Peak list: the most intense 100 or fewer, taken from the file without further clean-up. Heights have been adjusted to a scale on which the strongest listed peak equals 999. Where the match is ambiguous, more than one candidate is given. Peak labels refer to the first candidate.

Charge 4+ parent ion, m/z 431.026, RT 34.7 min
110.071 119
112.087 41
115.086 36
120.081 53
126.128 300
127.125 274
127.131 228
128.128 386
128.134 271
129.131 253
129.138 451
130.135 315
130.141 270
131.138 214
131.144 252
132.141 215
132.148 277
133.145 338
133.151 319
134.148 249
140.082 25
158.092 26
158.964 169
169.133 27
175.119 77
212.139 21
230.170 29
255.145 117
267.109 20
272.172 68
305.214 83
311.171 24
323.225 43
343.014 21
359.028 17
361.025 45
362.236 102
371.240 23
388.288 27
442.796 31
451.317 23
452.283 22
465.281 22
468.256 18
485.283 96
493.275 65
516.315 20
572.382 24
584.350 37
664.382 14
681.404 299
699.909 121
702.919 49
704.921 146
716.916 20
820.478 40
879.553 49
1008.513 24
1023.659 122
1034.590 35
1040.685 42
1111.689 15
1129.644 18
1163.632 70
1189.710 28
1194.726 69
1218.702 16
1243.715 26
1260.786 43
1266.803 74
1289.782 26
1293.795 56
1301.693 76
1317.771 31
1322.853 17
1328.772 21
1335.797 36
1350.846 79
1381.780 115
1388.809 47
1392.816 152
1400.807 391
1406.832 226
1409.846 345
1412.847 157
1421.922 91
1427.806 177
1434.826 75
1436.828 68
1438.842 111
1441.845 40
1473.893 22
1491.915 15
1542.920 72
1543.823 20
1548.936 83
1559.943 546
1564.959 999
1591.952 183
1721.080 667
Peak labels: 175.119 y1, 272.172 y2, 371.240 y3, 485.283 y4, 584.350 y5, 681.404 y6, 452.283 b1, 442.796 b2++, 1040.685 b3, 1350.846 b6, 158.092 y1-NH3, 255.145 y2-NH3, 468.256 y4-NH3, 664.382 y6-NH3, 820.478 y7-NH3, 1023.659 b3-NH3, 1322.853 a6, 1721.080 p, 112.087 immonium R-NH3, 120.081 immonium F, 305.214 cleaved tag, 126.128 reporter, 127.125 reporter, 127.131 reporter, 128.128 reporter, 128.134 reporter, 129.131 reporter, 129.138 reporter, 130.135 reporter, 130.141 reporter, 131.138 reporter, 131.144 reporter, 132.141 reporter, 132.148 reporter, 133.145 reporter, 133.151 reporter, 134.148 reporter
Top candidate: (+304.21)-FK(+304.21)RPVNVPR
Confidence in the match: 90%
Modifications: a TMTpro tag on the N-terminus and a TMTpro tag on K2 | Elemental formula: C67[13C]14H135N19[15N]4O17 | Cleavages seen: 8 of 8 | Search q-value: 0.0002 | Residues the ladder does not order: none

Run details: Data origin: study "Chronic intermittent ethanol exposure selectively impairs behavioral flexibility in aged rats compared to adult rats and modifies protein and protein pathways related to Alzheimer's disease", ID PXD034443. In terms of species, the sample is from Rattus norvegicus. Experimental condition: material: hippocampus; time: young adult (8 weeks old at start); tmt mix: ethanol gavage and water gavage rats; fraction: 24. The peptides result from digestion with trypsin. MS instrument: Q Exactive HF.